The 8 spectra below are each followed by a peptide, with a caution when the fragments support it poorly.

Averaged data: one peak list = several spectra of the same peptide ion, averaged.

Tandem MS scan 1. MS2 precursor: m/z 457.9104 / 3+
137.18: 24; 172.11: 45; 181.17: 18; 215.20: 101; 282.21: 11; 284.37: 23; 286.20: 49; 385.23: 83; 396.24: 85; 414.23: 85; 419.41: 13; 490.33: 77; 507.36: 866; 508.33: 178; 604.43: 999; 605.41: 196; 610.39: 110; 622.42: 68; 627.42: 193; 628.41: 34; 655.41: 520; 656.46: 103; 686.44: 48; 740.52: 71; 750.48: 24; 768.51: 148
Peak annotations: 215.20 y2-NH3, 286.20 y3-NH3, 490.33 y5-NH3, 507.36 y5, 508.33 y5 isotope, 604.43 y6, 605.41 y6 isotope, 622.42 y11^2+, 655.41 b6, 656.46 b6 isotope, 750.48 b7-H2O, 768.51 b7
Peptide call: GAHFELLPFGAGR 90%
Formula: C64H94N18O16
Bonds covered: 4 of 12

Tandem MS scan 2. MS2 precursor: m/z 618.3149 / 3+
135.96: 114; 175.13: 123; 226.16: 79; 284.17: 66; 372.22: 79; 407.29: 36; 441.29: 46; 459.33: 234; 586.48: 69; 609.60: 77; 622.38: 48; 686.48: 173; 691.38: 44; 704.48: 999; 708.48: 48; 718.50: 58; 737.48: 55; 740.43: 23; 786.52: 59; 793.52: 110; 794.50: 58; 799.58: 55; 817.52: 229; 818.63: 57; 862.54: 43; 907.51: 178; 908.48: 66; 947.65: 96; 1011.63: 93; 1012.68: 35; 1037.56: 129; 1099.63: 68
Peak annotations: 175.13 y1, 441.29 y5-H2O, 459.33 y5, 686.48 y8-H2O, 704.48 y8, 708.48 a6, 718.50 b6-H2O, 793.52 b7, 794.50 b7 isotope, 799.58 y9-H2O, 817.52 y9, 818.63 y9 isotope, 907.51 b8, 908.48 b8 isotope, 1099.63 y12-H2O
Peptide call: IHGWELGNELSGTGVGAR 90%
Formula: C80H125N25O26
Bonds covered: 6 of 17

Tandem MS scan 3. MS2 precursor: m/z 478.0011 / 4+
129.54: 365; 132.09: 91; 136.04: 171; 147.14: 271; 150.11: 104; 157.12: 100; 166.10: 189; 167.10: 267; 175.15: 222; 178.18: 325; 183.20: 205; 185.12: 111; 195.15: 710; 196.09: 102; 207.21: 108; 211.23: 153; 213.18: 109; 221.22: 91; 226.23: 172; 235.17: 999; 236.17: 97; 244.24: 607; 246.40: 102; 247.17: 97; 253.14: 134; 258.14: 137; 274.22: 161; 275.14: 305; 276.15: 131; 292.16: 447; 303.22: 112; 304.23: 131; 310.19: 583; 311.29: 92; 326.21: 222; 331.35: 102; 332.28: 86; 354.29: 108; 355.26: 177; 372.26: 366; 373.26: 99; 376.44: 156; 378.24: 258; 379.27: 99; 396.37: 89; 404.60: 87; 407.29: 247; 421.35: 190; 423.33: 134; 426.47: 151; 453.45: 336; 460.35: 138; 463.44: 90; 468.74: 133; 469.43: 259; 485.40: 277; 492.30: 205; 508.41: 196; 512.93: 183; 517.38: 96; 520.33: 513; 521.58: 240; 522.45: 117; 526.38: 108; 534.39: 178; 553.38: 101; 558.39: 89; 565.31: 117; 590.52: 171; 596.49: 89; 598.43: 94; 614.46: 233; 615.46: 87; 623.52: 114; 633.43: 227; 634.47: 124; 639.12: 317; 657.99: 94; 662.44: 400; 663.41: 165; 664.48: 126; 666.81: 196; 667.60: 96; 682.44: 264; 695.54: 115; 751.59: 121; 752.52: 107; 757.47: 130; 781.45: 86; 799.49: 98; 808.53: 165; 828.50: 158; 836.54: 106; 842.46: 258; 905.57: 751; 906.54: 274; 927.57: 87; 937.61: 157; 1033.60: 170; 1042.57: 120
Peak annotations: 147.14 y1, 195.15 b2, 226.23 y2-H2O, 244.24 y2, 292.16 b3-H2O, 310.19 b3, 354.29 y3-H2O, 355.26 y3-NH3, 372.26 y3, 373.26 y3 isotope, 407.29 b4, 453.45 y8^2+, 485.40 y4, 520.33 b5, 590.52 y10^2+, 614.46 y5, 615.46 y5 isotope, 633.43 b6, 634.47 b6 isotope, 639.12 y11^2+, 695.54 y12^2+, 808.53 y7, 905.57 y8, 906.54 y8 isotope, 1042.57 y9
Peptide call: GHDPLLPHHPGHELQPK 99%
Formula: C86H129N27O23
Bonds covered: 14 of 16

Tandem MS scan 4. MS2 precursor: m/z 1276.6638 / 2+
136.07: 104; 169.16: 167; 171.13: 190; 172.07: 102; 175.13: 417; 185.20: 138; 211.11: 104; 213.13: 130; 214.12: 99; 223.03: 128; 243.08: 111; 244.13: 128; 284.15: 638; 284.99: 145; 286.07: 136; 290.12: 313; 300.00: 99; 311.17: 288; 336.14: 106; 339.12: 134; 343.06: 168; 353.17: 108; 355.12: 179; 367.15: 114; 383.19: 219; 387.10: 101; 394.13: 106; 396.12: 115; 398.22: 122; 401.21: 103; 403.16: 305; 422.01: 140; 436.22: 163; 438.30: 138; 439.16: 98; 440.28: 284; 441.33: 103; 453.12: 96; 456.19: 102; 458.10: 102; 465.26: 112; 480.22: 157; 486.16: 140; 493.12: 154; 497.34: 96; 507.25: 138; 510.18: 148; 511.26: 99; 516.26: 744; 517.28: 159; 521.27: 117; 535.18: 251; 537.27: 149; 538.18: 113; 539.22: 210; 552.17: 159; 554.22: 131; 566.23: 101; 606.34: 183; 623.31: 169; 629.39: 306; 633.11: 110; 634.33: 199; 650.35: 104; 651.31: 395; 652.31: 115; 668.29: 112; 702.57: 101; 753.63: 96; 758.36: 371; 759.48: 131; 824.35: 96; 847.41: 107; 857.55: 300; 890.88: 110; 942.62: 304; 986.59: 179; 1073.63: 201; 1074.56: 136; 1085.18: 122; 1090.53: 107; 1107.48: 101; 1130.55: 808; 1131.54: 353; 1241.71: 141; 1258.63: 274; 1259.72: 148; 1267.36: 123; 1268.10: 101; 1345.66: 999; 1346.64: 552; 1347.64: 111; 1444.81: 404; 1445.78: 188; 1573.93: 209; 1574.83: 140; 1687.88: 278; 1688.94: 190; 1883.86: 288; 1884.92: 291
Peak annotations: 171.13 b2, 175.13 y1, 284.15 b3, 290.12 y2, 383.19 b4, 403.16 y3, 480.22 b5-NH3, 497.34 b5, 516.26 y4, 517.28 y4 isotope, 537.27 b6-NH3, 554.22 b6, 629.39 y5, 650.35 b7-H2O, 651.31 b7-NH3, 652.31 b7-NH3 isotope, 668.29 b7, 758.36 y6, 759.48 y6 isotope, 847.41 b9-NH3, 857.55 y7, 986.59 y8, 1073.63 y9, 1074.56 y9 isotope, 1090.53 b11-NH3, 1107.48 b11, 1130.55 y10, 1131.54 y10 isotope, 1346.64 y12, 1347.64 y12 isotope, 1884.92 y17
Peptide call: GLLVNGNPVNEVSQ(deam)GSEVEILLDR 70% / GLLVNGNPVN(deam)EVSQGSEVEILLDR 20%

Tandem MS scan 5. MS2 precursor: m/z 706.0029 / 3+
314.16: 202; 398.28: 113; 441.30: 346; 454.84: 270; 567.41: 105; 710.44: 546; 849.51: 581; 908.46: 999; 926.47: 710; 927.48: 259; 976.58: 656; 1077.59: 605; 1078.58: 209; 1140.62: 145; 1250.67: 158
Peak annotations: 441.30 y4-NH3, 454.84 b8-H2O^2+, 567.41 a5, 710.44 b6, 908.46 b8-H2O, 926.47 b8, 927.48 b8 isotope, 976.58 y8, 1077.59 y9, 1078.58 y9 isotope, 1140.62 b10, 1250.67 b11-H2O
Peptide call: HNTEIDESLTQYQVPADR 60% / something unlisted 40%

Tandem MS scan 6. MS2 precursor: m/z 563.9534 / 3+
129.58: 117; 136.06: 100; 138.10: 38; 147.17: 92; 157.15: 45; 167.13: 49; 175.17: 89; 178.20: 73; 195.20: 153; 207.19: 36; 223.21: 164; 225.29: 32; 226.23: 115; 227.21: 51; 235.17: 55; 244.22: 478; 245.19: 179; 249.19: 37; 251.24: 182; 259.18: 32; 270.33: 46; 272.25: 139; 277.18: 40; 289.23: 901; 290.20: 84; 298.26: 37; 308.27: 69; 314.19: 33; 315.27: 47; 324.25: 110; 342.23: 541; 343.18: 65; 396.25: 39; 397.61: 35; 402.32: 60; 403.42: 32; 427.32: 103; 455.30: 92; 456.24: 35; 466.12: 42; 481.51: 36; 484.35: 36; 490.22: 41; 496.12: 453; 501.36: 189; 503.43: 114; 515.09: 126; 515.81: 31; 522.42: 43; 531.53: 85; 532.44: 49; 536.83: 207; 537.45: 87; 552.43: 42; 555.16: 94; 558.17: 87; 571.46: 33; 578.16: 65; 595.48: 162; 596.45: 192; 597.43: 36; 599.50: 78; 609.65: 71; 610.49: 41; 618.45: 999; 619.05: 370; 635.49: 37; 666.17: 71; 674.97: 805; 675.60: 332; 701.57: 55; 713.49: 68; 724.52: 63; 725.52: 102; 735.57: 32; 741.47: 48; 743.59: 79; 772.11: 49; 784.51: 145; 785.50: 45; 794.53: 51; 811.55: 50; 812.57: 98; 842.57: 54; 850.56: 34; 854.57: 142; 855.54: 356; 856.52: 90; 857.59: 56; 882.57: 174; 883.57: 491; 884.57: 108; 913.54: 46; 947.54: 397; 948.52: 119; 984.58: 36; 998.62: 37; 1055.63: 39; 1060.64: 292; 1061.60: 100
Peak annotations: 136.06 immonium Y, 175.17 y1, 251.24 y4^2+, 272.25 y2-NH3, 289.23 y2, 314.19 a3, 324.25 b3-H2O, 342.23 b3, 427.32 a4, 455.30 b4, 456.24 b4 isotope, 496.12 y13^3+, 501.36 y4 or y9^2+, 515.09 y14^3+, 536.83 y10^2+, 558.17 p-H2O^3+, 595.48 b11^2+, 618.45 b5 or y11^2+, 674.97 y12^2+, 701.57 b13^2+, 743.59 y13^2+, 772.11 y14^2+
Peptide call: FGHLYAAATTRPDNR 99%
Formula: C74H112N24O22
Bonds covered: 8 of 14

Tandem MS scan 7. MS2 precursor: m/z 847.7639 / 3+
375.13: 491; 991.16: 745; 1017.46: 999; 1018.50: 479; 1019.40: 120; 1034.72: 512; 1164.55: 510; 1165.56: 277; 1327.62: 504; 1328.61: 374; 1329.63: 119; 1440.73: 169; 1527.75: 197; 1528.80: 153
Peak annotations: 375.13 b3, 991.16 y17^2+, 1017.46 y8, 1018.50 y8 isotope, 1034.72 y18^2+, 1164.55 y9, 1165.56 y9 isotope, 1327.62 y10, 1328.61 y10 isotope, 1440.73 y11, 1527.75 y12, 1528.80 y12 isotope
Peptide call: FNIVSPGADLSIYFPYTESHKR 90%
Formula: C118H173N29O34
Bonds covered: 8 of 21

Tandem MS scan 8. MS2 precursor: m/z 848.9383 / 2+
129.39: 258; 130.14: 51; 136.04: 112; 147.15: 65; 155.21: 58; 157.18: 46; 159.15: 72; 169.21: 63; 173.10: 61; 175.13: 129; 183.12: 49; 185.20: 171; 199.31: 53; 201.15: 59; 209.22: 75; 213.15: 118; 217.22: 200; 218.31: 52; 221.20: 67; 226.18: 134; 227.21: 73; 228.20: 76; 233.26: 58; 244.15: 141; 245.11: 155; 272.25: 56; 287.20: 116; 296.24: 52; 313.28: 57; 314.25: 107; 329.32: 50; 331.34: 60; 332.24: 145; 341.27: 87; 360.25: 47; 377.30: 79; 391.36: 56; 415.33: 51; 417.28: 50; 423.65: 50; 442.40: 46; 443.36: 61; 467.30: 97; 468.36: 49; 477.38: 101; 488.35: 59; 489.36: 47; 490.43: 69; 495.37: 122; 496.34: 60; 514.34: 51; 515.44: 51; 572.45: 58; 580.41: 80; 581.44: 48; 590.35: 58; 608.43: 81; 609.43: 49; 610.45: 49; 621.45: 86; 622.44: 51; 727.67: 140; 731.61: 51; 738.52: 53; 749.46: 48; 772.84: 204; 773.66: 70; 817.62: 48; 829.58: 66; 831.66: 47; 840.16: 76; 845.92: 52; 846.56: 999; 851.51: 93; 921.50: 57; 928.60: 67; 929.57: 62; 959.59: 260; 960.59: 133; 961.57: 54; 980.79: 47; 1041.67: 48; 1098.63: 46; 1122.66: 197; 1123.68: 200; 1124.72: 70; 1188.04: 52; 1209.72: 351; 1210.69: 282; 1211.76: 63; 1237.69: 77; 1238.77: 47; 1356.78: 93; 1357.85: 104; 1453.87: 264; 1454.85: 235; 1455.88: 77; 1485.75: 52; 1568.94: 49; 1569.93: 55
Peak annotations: 136.04 immonium Y, 157.18 y1-H2O, 175.13 y1, 226.18 b2-H2O, 244.15 b2, 287.20 y2-NH3, 313.28 a3, 341.27 b3, 417.28 y3, 488.35 b4, 621.45 y5, 727.67 y12^2+, 738.52 b6, 749.46 y6, 846.56 y7, 851.51 b7, 959.59 y8, 960.59 y8 isotope, 1122.66 y9, 1209.72 y10, 1210.69 y10 isotope, 1356.78 y11, 1453.87 y12, 1454.85 y12 isotope, 1568.94 y13, 1569.93 y13 isotope
Peptide call: KDPFSYLPQGFLER 99%
Formula: C80H117N19O22
Bonds covered: 11 of 13

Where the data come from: The sample originates from Zea mays. These are HCD spectra. The fragment scans are low resolution (about ±0.5 m/z).